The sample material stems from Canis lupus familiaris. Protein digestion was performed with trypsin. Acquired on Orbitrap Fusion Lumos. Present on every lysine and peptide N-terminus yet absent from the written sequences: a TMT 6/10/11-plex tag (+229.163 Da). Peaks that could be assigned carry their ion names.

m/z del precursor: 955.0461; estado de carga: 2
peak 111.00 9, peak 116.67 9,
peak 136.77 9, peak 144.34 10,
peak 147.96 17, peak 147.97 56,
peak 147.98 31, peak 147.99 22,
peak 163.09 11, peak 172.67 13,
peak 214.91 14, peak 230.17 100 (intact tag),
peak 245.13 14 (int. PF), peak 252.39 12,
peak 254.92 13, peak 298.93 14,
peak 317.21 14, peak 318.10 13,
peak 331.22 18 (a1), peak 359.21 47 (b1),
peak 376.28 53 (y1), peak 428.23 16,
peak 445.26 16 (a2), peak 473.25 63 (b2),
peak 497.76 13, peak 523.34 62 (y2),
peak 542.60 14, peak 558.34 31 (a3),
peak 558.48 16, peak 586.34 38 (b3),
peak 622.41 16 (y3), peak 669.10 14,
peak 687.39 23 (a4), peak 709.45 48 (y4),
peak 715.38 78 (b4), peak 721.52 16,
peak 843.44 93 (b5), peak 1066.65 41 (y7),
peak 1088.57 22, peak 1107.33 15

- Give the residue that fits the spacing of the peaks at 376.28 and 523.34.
  Gap of 147.06 observed, consistent with residue mass 147.07 for phenylalanine (F).

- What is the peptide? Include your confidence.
  #1 ENLEQPFLSVFK (prob. 99%)

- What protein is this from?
  Pleckstrin homology domain containing N1 (PLEKHN1, A0A8I3P7A9), residues 71 to 82.

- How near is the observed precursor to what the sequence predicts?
  The computed m/z is 955.0454; the error is therefore +0.7 ppm.

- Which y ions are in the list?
  y1, y2, y3, y4 and y7.

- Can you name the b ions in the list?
  b1, b2, b3, b4 and b5.